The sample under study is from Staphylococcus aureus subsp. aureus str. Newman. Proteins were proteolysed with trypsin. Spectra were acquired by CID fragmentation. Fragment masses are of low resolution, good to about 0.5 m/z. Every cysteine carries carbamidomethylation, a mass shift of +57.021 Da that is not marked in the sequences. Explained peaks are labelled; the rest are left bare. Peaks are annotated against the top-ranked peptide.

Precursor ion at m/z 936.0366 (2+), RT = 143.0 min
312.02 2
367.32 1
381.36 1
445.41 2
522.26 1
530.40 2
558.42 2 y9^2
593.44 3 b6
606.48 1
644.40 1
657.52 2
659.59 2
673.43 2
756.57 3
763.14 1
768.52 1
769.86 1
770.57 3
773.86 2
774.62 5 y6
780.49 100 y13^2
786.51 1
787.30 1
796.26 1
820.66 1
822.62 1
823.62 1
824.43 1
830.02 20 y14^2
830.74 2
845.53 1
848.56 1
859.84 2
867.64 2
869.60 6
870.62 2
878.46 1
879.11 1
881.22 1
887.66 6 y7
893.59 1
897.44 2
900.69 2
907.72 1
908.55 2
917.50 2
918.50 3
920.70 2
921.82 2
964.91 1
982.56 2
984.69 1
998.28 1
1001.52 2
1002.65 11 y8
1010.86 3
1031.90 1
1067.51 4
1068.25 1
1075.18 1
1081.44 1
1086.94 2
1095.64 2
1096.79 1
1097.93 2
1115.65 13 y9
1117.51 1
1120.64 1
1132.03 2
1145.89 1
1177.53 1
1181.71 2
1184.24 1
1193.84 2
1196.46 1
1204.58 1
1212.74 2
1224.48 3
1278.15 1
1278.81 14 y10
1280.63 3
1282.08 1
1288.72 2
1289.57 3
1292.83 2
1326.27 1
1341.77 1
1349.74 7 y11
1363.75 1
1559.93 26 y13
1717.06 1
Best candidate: VLVPLAYIDLDEYVLK(+8.01), 50% / VIVPLAYIDLDEYVLK(+8.01), 50%
Precursor neutral mass: 1870.059 Da